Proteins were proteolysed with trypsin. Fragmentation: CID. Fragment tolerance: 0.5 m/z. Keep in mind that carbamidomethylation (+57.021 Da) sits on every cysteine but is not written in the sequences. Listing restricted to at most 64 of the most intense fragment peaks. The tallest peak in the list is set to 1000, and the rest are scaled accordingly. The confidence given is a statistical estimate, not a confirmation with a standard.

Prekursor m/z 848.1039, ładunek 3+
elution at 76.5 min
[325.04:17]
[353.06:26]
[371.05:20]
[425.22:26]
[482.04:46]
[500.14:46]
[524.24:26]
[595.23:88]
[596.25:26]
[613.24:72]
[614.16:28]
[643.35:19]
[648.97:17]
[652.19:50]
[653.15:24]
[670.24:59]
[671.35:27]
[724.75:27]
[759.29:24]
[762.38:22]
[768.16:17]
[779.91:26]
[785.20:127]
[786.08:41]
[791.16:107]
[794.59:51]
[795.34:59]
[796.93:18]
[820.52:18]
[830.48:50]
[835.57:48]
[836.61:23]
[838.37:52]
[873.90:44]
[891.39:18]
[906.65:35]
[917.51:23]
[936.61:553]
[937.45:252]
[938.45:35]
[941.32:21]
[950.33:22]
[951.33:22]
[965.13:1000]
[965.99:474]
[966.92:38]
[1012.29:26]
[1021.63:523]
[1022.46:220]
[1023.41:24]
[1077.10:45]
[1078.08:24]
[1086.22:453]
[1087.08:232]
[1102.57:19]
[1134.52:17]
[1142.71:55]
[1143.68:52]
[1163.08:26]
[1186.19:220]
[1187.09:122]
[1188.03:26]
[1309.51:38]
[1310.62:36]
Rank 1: VASIEIGPVSGQIMHAIGEEGGYVK with an M+1 precursor
Assignment confidence: strong
Elemental formula: C112H181N29O36S | Calculated monoisotopic mass: 2540.2945 Da | Matched intensity: 60% | Neutral mass: 2541.290 Da (M+1 peak)
Fragment ions:
353.06  b4-H2O
500.14  b5
595.23  b6-H2O
596.25  b6-H2O M+1
613.24  b6
614.16  b6 M+1
652.19  y6
653.15  y6 M+1
670.24  b7
671.35  b7 M+1
791.16  y23+++
936.61  y18++
965.13  y19++
1021.63  y20++
1022.46  y10
1023.41  y10 M+1
1086.22  y21++
1142.71  y22++
1186.19  y23++